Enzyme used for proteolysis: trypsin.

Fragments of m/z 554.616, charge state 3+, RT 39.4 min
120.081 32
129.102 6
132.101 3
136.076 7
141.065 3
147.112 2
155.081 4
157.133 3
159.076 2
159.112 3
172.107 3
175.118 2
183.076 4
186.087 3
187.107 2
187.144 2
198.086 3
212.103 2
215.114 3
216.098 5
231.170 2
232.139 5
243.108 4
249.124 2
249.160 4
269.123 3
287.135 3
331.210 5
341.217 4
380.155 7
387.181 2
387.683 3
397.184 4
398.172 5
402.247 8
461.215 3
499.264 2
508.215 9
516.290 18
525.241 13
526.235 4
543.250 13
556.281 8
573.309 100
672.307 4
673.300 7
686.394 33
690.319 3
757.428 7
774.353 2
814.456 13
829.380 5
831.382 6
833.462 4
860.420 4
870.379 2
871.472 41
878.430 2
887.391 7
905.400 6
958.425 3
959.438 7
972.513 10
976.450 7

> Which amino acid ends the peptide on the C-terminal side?
Residue: glycine (G).

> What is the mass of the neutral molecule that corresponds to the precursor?
1660.826 Da, where the mass equals 3 times (m/z − 1.00728).

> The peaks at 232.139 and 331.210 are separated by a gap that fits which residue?
The gap equals 99.071 and corresponds to valine (V), which has a residue mass of 99.068.

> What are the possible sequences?
QAGGTQFTGGALGNAVRG
Confidence in the match: near certain

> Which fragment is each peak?
120.081 = immonium F, 141.065 = int GT-H2O, 159.076 = int GT, 172.107 = a2, 183.076 = b2-NH3, 186.087 = int NA, 198.086 = int GGT-H2O, 215.114 = y2-NH3, 216.098 = int GGT, 232.139 = y2, 243.108 = int GNA, 249.124 = int FT, 269.123 = int GTQ-H2O, 287.135 = int GTQ, 331.210 = y3, 397.184 = b5-H2O, 398.172 = b5-NH3, 402.247 = y4, 499.264 = y5-NH3, 516.290 = y5, 525.241 = b6-H2O, 526.235 = b6-NH3, 543.250 = b6, 556.281 = y6-NH3, 573.309 = y6, 672.307 = b7-H2O, 673.300 = b7-NH3, 686.394 = y7, 690.319 = b7, 757.428 = y8, 774.353 = b8-NH3, 814.456 = y9, 871.472 = y10, 887.391 = b10-H2O, 905.400 = b10, 958.425 = b11-H2O, 959.438 = b11-NH3, 972.513 = y11, 976.450 = b11